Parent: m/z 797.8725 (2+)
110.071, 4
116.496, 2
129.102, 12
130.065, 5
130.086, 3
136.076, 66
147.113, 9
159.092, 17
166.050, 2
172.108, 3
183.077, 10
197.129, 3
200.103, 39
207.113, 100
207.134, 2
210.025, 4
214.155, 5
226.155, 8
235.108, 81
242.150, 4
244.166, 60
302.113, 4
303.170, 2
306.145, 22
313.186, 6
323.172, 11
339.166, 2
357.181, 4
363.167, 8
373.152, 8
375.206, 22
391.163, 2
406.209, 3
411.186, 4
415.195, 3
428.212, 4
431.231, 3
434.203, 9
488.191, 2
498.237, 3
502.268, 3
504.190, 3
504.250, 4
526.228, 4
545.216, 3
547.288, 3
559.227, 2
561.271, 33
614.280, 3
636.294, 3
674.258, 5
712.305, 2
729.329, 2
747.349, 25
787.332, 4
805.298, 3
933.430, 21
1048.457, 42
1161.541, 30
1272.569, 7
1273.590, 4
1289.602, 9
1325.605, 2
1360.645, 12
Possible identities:
- AYAQLDWWGEMPK: 0.99
Elemental formula: C75H103N17O20S
Precursor mass error: +1.2 ppm
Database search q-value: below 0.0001
Source protein: Uncharacterized protein (LtaPh_0503500, A0A640K7X8)
Residues: 224-236
Organism: Leishmania tarentolae
Observed mass: 1593.730 Da
Assignments:
110.071, 4 [?]
116.496, 2 [?]
129.102, 12 [y1-H2O]
130.065, 5 [?]
130.086, 3 [y1-NH3]
136.076, 66 [Imm-Y]
147.113, 9 [y1]
159.092, 17 [Imm-W]
166.050, 2 [?]
172.108, 3 [int AQ-CO]
183.077, 10 [?]
197.129, 3 [?]
200.103, 39 [int AQ]
207.113, 100 [a2]
207.134, 2 [?]
210.025, 4 [?]
214.155, 5 [int QL-CO]
226.155, 8 [y2-H2O]
235.108, 81 [b2]
242.150, 4 [int QL]
244.166, 60 [y2]
302.113, 4 [int DW]
303.170, 2 [?]
306.145, 22 [b3]
313.186, 6 [int AQL]
323.172, 11 [?]
339.166, 2 [?]
357.181, 4 [?]
363.167, 8 [int YAQ]
373.152, 8 [int WGE]
375.206, 22 [y3]
391.163, 2 [?]
406.209, 3 [a4]
411.186, 4 [?]
415.195, 3 [int LDW]
428.212, 4 [int AQLD]
431.231, 3 [?]
434.203, 9 [b4]
488.191, 2 [int DWW]
498.237, 3 [?]
502.268, 3 [?]
504.190, 3 [int WGEM]
504.250, 4 [y4]
526.228, 4 [?]
545.216, 3 [int DWWG]
547.288, 3 [b5]
559.227, 2 [int WWGE]
561.271, 33 [y5]
614.280, 3 [?]
636.294, 3 [y10-H2O++]
674.258, 5 [?]
712.305, 2 [?]
729.329, 2 [?]
747.349, 25 [y6]
787.332, 4 [?]
805.298, 3 [?]
933.430, 21 [y7]
1048.457, 42 [y8]
1161.541, 30 [y9]
1272.569, 7 [y10-NH3]
1273.590, 4 [?]
1289.602, 9 [y10]
1325.605, 2 [?]
1360.645, 12 [y11]

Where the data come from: Species in the dataset: Leishmania tarentolae and Trypanosoma cruzi cruzi. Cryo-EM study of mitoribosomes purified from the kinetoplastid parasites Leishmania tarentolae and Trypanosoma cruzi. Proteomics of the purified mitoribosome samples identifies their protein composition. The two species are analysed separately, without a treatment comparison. The proteins underwent trypsin digestion. Spectra from Q Exactive, fragmentation method HCD.